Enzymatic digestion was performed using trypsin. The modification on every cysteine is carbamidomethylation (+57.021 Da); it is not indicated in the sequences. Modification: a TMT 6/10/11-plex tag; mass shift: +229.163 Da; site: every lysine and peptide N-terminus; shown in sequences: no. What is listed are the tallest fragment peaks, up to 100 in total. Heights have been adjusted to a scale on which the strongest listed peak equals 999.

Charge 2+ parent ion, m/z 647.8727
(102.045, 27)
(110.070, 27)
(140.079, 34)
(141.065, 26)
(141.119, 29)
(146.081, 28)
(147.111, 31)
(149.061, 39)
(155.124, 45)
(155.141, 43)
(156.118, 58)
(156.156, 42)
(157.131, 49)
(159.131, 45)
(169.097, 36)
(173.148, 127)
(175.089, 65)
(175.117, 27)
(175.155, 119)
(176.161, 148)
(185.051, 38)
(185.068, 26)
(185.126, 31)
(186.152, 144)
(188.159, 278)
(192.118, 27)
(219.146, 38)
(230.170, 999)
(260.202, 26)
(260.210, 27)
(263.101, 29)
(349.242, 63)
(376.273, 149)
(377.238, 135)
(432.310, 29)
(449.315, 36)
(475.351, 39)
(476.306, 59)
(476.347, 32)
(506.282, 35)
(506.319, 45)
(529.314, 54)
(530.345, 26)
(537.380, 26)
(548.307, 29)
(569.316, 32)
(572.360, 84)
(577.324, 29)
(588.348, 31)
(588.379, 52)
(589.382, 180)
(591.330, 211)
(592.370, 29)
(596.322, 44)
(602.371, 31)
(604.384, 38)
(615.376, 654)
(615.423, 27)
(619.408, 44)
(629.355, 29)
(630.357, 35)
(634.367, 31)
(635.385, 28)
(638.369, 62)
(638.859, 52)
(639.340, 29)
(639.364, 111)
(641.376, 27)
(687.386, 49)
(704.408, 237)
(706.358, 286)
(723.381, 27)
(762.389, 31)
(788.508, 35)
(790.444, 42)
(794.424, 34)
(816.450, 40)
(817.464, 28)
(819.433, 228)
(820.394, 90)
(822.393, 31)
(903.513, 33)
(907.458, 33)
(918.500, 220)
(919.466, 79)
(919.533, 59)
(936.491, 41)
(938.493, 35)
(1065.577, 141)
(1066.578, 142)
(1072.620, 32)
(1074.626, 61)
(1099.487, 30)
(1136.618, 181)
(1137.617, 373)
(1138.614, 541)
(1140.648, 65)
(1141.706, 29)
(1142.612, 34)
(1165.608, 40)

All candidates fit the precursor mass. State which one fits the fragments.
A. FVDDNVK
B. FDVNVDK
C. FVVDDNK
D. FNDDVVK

Choice A (FVDDNVK). In terms of matched b and y ions, the counts are 11 for A, 6 for B, 6 for C and 6 for D.

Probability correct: 99%
Interpreted peaks: y1 376.273, y3 589.382, y4 704.408, y5 819.433, y6 918.500, b1 377.238, b2 476.306, b3 591.330, b4 706.358, b5 820.394, b6 919.466, y3-NH3 572.360, y4-NH3 687.386, a1 349.242, p-H2O^2 638.859, p-NH3^2 639.364, intact tag 230.170